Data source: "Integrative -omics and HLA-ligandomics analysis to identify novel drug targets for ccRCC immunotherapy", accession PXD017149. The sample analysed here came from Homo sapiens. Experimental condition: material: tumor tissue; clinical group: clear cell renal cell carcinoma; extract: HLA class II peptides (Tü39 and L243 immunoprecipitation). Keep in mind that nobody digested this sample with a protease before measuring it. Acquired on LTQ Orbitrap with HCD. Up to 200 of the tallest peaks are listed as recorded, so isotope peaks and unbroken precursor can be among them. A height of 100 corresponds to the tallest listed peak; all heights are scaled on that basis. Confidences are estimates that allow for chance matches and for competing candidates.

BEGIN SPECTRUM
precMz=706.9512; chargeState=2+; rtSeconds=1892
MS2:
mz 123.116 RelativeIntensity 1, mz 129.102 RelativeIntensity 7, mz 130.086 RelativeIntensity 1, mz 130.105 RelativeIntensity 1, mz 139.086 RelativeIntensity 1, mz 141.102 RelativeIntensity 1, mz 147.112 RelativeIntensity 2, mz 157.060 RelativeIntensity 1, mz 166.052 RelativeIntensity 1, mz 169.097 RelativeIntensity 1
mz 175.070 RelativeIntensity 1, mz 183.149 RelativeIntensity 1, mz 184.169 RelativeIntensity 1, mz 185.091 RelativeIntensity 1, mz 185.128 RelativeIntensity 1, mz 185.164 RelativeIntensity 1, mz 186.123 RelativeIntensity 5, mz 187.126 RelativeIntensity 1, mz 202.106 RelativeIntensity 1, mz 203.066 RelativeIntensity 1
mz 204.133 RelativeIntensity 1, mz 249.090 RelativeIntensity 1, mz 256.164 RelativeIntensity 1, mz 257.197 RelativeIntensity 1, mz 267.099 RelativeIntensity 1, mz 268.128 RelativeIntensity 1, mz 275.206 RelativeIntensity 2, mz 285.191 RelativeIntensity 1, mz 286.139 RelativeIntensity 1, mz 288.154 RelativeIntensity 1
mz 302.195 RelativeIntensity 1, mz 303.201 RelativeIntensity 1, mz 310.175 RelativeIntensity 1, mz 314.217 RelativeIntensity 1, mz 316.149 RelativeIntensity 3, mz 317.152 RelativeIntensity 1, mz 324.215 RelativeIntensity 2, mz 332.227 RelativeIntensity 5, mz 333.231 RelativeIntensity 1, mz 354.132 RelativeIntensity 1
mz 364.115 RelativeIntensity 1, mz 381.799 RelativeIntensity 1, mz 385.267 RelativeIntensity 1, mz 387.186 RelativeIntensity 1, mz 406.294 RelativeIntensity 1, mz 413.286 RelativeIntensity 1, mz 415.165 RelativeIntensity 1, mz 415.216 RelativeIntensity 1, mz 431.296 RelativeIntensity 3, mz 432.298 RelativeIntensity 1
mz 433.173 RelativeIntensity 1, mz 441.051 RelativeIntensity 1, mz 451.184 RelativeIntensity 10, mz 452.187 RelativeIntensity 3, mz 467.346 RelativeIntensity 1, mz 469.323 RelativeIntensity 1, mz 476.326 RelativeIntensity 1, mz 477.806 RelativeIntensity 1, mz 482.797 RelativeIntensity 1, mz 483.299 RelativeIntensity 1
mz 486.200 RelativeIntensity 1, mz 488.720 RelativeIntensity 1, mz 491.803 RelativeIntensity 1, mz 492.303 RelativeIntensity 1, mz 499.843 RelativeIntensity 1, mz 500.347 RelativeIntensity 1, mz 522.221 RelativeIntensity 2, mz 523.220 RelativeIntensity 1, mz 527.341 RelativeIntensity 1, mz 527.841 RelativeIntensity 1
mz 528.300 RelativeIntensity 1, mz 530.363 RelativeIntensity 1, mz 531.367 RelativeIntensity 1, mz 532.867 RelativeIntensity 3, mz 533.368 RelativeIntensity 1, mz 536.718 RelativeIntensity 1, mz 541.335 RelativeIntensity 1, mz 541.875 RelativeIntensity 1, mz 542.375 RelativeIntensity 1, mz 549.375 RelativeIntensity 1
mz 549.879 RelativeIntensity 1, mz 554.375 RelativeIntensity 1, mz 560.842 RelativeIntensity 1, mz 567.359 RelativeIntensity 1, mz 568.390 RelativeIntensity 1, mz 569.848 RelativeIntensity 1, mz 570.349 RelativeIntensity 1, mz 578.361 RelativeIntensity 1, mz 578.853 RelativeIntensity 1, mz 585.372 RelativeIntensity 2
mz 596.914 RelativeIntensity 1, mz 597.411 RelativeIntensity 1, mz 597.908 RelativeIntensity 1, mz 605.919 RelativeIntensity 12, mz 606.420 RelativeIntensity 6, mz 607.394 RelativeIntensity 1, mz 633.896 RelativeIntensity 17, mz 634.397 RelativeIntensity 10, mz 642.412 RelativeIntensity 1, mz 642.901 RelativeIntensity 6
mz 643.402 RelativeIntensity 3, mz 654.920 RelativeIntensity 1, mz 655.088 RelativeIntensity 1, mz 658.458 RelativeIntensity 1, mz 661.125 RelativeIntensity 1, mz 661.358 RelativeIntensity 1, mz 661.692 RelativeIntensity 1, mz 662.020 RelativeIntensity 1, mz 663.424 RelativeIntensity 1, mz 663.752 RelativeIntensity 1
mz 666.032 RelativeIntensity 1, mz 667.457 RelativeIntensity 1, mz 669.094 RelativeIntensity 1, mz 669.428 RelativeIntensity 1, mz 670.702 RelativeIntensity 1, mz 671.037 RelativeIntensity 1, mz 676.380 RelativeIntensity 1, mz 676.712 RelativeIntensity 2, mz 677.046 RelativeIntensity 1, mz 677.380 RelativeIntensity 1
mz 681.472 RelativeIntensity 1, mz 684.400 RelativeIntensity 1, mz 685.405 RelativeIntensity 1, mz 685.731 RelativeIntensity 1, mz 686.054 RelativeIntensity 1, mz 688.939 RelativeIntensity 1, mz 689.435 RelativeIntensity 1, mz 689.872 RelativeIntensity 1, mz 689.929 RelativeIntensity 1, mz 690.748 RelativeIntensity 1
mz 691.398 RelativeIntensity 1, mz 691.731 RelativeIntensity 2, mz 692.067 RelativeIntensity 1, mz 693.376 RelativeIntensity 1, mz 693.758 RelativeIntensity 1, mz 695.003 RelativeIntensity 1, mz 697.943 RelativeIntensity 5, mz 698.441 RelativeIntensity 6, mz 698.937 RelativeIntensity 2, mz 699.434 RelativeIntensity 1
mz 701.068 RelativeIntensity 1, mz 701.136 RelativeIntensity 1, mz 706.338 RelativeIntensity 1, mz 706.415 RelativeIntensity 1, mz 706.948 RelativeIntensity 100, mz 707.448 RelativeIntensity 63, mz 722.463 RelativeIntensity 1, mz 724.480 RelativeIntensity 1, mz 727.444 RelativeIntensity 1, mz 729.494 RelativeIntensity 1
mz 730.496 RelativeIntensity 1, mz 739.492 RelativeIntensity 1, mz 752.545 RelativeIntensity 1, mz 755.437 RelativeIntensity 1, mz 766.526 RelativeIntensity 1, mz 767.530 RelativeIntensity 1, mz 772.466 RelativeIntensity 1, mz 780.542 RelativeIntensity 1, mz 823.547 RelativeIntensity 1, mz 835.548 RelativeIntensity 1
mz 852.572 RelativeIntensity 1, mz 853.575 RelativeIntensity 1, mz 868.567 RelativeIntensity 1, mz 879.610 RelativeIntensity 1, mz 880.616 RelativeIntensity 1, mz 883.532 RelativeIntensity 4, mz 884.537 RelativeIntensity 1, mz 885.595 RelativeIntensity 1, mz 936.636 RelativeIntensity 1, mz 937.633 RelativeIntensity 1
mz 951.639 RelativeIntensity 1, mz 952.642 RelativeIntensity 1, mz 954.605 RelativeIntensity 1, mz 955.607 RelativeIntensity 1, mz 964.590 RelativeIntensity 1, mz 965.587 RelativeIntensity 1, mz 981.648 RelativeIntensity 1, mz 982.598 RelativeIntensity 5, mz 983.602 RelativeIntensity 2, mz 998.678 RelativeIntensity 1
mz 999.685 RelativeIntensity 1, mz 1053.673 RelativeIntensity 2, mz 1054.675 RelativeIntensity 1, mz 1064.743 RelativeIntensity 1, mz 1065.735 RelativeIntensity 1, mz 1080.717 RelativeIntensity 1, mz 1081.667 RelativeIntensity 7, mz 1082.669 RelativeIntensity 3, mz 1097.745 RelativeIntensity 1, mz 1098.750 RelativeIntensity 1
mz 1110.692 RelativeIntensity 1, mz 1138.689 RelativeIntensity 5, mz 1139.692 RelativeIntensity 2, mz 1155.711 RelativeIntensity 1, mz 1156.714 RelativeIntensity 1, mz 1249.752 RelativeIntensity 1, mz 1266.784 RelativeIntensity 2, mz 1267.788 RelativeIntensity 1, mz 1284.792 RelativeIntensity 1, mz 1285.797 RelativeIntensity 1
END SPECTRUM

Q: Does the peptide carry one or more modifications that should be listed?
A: Nope.

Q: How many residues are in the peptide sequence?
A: Number of residues: 13.

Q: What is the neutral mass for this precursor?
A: 1411.888 Da [(m/z − 1.00728) × 2].

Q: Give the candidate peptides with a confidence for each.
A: SDIVIRAKVVGKK (0.99)

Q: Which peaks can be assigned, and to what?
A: {"129.102": "y1-H2O", "130.086": "y1-NH3", "130.105": "y1-H2O isotope", "147.112": "y1", "175.070": "a2", "186.123": "internal GK", "187.126": "internal GK isotope", "203.066": "b2", "256.164": "internal VVG", "257.197": "y2-H2O", "275.206": "y2", "285.191": "internal VGK", "288.154": "a3", "314.217": "y3-H2O", "316.149": "b3", "317.152": "b3 isotope", "332.227": "y3", "333.231": "y3 isotope", "413.286": "y4-H2O", "415.216": "b4", "431.296": "y4", "432.298": "y4 isotope", "469.323": "internal IRAK", "482.797": "b9-H2O 2+", "483.299": "b9-H2O 2+ isotope", "491.803": "b9 2+", "492.303": "b9 2+ isotope", "499.843": "y9 2+", "500.347": "y9 2+ isotope", "528.300": "b5", "530.363": "y5", "531.367": "y5 isotope", "541.335": "b10 2+", "549.375": "y10 2+", "549.879": "y10 2+ isotope", "560.842": "b11-H2O 2+", "569.848": "b11 2+", "570.349": "b11 2+ isotope", "605.919": "y11 2+", "606.420": "y11 2+ isotope", "633.896": "b12 2+", "634.397": "b12 2+ isotope", "654.920": "y12-NH3 2+", "658.458": "y6", "684.400": "b6", "685.405": "b6 isotope", "697.943": "precursor-H2O 2+", "698.441": "precursor-H2O 2+ isotope", "698.937": "precursor-H2O 2+ 2nd isotope", "699.434": "precursor-H2O 2+ 3rd isotope", "706.948": "precursor 2+", "707.448": "precursor 2+ isotope", "727.444": "a7", "729.494": "y7", "730.496": "y7 isotope", "755.437": "b7", "868.567": "y8-NH3", "883.532": "b8", "884.537": "b8 isotope", "885.595": "y8", "954.605": "a9", "955.607": "a9 isotope", "964.590": "b9-H2O", "965.587": "b9-H2O isotope", "981.648": "y9-NH3", "982.598": "b9", "983.602": "b9 isotope", "998.678": "y9", "999.685": "y9 isotope", "1053.673": "a10", "1054.675": "a10 isotope", "1080.717": "y10-NH3", "1081.667": "b10", "1082.669": "b10 isotope", "1097.745": "y10", "1098.750": "y10 isotope", "1110.692": "a11", "1138.689": "b11", "1139.692": "b11 isotope", "1249.752": "b12-NH3", "1266.784": "b12", "1267.788": "b12 isotope"}

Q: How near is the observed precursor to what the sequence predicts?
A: With a calculated m/z of 706.9510, the error comes to +0.3 ppm.

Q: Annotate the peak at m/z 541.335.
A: m/z 541.335: b10 2+, the first 10 residues (SDIVIRAKVV), charge 2+.